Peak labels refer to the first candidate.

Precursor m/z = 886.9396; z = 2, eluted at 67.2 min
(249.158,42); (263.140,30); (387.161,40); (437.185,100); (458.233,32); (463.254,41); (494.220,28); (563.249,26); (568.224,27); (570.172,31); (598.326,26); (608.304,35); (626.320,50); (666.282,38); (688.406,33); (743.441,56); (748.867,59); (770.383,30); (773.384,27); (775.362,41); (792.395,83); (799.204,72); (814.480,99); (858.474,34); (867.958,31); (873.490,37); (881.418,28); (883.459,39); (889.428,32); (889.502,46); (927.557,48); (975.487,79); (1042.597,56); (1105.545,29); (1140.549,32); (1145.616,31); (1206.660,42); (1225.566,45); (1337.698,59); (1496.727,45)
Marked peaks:
249.158: a2
437.185: b3
568.224: b4
570.172: int. C[+57.0215]MYD
743.441: y6
748.867: y12++
814.480: y7
927.557: y8
1042.597: y9
1496.727: y12
Best candidate: YIC[+57.0215]MYDIADQVLLR
Confidence in the match: 0.99
Alternatives: none close
Chemical formula: C79H125N19O23S2
Calculated mass: 1771.8637 Da
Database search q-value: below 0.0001
Precursor neutral mass: 1771.865 Da
Order not shown by the fragments: Y1-I2, D9-R14

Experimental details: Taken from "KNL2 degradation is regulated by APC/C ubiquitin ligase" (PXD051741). The sample was sourced from Arabidopsis thaliana. The enzyme used for digestion was trypsin. The mass spectrometer used for acquisition was maXis.